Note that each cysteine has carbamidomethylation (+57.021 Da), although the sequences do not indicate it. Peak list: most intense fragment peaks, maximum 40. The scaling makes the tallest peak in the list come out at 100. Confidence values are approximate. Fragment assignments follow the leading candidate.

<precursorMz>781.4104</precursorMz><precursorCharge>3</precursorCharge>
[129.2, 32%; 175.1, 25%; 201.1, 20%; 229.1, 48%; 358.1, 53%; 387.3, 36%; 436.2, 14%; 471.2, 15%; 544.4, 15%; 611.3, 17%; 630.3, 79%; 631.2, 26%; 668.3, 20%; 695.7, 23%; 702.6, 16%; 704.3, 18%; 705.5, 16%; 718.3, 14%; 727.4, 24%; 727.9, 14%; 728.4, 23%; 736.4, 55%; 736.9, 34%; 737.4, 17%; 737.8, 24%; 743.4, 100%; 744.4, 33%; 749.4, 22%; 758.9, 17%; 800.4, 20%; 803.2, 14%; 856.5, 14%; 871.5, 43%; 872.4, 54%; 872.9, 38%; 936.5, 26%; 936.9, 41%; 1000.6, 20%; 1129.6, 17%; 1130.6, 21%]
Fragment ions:
175.1  y1
387.3  y3
630.3  y6
871.5  y8
436.2  y8 2+
1000.6  y9
1129.6  y10
872.4  y16 2+
936.9  y17 2+
705.5  y19 3+
229.1  b2
358.1  b3
471.2  b4
856.5  b8
736.4  b13 2+
727.4  b13-H2O 2+
201.1  a2
743.4  y7 or b7
800.4  y14 2+ or b14 2+
631.2  y6 isotope
Top hit: VEELKGSLNNEEEKIGADIVR
Confidence in the match: 0.99
Precursor mass error: -1.3 ppm
Bonds covered: 11 of 20
From protein: Chaperonin GroEL 1 (groEL1, Q119S1)
Protein positions: 424-444
Neutral mass: 2341.209 Da
Order not shown by the fragments: V1-E2, G6-L8, N9-E11, K14-I15, G16-D18, I19-V20

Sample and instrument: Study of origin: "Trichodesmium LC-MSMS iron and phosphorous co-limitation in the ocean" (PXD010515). Organism: Trichodesmium erythraeum IMS101. Conditions of this sample: strain: IMS101. The protease here was trypsin. Instrument of acquisition: Orbitrap Fusion. Fragment m/z values are accurate only to about 0.5.